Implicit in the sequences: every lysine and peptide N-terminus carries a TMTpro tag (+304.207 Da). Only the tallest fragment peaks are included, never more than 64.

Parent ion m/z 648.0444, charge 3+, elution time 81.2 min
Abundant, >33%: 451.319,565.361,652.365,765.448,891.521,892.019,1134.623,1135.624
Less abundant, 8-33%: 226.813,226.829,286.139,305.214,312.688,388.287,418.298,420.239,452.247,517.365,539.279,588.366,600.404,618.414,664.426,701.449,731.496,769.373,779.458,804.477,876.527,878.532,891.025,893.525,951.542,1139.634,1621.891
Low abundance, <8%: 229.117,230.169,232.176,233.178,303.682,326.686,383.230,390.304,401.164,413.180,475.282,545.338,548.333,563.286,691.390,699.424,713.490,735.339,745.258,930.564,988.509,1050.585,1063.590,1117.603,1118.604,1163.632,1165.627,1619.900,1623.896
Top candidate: M(+15.99)SILLDGLDVNK, secure
Modifications: oxidation on M1 | Theoretical neutral mass: 1941.1102 Da | Precursor mass error: +0.6 ppm | Matched intensity: 30% | Backbone bonds with an ion: 11 of 11 | Species: Bdellovibrio bacteriovorus | Measured neutral mass: 1941.111 Da
What each peak is: internal-LDG (286.139); intact tag (305.214); internal-DGLD (401.164); y1 (451.319); b1 (452.247); y6 2+ (475.282); b2 (539.279); y2-NH3 (548.333); y2 (565.361); b3-CH4SO (588.366); b3 (652.365); y3 (664.426); b4-CH4SO (701.449); b4 (765.448); y4 (779.458); b5 (878.532); b7 (1050.585)

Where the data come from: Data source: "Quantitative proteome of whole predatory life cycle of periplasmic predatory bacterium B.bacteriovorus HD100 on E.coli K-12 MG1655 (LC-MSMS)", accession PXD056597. Origin (species): Bdellovibrio bacteriovorus HD100. Sample conditions: strain: HD100 and K-12 MG1655; material: cell pellet; genotype: wild type; medium: Ca/HEPES buffer. The digestion used trypsin. Spectrometer: Orbitrap Fusion Lumos.